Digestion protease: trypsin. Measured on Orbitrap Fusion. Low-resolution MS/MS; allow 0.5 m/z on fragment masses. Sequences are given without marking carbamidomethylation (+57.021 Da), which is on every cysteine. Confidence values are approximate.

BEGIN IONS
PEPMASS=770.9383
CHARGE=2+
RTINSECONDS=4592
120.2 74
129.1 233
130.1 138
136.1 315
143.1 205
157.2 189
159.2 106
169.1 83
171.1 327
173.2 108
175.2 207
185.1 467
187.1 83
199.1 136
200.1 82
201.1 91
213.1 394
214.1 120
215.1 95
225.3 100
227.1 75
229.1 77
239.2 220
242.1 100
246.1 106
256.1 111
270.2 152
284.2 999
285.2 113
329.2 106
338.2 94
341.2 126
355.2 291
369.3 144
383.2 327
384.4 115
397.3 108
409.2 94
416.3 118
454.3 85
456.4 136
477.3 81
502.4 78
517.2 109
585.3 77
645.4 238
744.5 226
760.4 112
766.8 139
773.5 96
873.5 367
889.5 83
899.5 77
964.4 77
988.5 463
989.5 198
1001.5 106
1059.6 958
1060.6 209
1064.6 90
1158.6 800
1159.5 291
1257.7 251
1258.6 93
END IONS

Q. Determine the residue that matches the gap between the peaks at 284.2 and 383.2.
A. Observed 99.0, residue mass 99.1, matched to valine (V).

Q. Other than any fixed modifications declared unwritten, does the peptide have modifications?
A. No modification to report.

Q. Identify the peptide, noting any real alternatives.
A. GILVVADEVQTGIAR
P(correct): 99%

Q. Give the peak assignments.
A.
* 143.1 = a2
* 157.2 = y1-H2O
* 171.1 = b2
* 175.2 = y1
* 229.1 = y2-NH3
* 246.1 = y2
* 284.2 = b3
* 341.2 = y3-H2O
* 355.2 = a4
* 383.2 = b4
* 384.4 = b4 13C
* 416.3 = y4
* 454.3 = a5
* 517.2 = y5
* 645.4 = y6
* 744.5 = y7
* 873.5 = y8
* 988.5 = y9
* 989.5 = y9 13C
* 1059.6 = y10
* 1060.6 = y10 13C
* 1158.6 = y11
* 1159.5 = y11 13C
* 1257.7 = y12
* 1258.6 = y12 13C

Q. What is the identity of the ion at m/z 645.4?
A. The peak at m/z 645.4 is y6: the last 6 residues (QTGIAR), charge 1+.

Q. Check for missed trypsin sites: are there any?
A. None were missed.

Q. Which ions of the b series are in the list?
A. b2, b3 and b4.